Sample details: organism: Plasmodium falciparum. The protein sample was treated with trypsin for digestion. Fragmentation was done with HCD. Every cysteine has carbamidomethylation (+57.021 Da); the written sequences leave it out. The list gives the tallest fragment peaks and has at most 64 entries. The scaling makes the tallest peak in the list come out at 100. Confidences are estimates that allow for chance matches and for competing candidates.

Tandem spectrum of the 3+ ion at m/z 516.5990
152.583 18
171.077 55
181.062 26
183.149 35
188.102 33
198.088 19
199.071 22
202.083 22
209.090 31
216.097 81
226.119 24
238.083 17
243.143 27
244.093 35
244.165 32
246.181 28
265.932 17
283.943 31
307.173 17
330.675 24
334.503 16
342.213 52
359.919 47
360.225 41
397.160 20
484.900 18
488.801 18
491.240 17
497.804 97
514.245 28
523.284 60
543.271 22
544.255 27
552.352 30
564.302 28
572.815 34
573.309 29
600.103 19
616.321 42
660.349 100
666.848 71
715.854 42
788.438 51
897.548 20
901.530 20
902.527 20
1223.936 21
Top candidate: TNTSNELKHYNVK
How sure: 99%
PTMs: none
Formula: C66H106N20O23
Theoretical neutral mass: 1546.7740 Da
Explained intensity: 51%
Bond coverage: 9 of 12
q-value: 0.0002
Peak annotations: 188.102: a2 | 198.088: b2-H2O | 199.071: b2-NH3 | 202.083: internal SN | 216.097: b2 | 244.093: internal NE | 246.181: y2 | 330.675: y5^2 | 342.213: y3-H2O | 360.225: y3 | 523.284: y4 | 543.271: internal KHYN | 564.302: y9-NH3^2 | 572.815: y9^2 | 616.321: y10^2 | 660.349: y5 | 666.848: y11^2 | 788.438: y6 | 901.530: y7 | 902.527: y7 M+1